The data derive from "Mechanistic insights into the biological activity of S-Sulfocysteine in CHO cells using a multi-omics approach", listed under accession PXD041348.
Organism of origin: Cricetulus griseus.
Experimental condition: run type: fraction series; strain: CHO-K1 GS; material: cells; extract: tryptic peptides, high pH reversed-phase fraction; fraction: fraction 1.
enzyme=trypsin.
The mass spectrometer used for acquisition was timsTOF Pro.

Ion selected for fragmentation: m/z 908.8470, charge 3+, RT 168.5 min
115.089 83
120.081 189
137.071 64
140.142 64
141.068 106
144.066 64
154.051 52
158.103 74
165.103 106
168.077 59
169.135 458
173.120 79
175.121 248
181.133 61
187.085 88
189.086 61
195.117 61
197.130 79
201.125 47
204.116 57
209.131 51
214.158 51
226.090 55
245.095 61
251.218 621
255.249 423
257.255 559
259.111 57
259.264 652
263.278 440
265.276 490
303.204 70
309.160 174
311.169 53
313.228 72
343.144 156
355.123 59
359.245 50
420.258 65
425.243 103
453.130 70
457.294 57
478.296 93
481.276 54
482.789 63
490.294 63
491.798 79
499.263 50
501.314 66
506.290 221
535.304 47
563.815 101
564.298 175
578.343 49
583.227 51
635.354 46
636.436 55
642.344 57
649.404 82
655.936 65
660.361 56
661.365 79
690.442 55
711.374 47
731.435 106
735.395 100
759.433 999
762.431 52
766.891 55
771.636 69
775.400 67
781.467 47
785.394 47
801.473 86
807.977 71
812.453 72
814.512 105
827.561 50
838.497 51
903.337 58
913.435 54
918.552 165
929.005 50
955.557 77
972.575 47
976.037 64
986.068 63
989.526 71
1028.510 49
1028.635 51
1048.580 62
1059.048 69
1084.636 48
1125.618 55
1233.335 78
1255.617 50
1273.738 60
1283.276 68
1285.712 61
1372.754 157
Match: (+304.21)-GGSPGVPVNGLISEENVSLLAAALR (confidence 0.90)
Precursor error: +1.8 ppm
Bond coverage: 11 of 24
Protein: Monofunctional C1-tetrahydrofolate synthase, mitochondrial (Mthfd1l, G3GU10)
Taxon: Cricetulus griseus
Observed mass: 2723.519 Da
Order not fixed by the main ion series: G1-S3, P4-G5, P7-V8, N9-I12, E14-N16, S18-L20, A23-L24
Fragment matches: [(175.121, "y1"), (359.245, "y3"), (501.314, "y5"), (814.512, "y8"), (457.294, "y9²⁺"), (1285.712, "y12"), (1372.754, "y13"), (506.290, "b3"), (660.361, "b5"), (759.433, "b6"), (955.557, "b8"), (642.344, "b5-H2O"), (478.296, "a3"), (731.435, "a6")]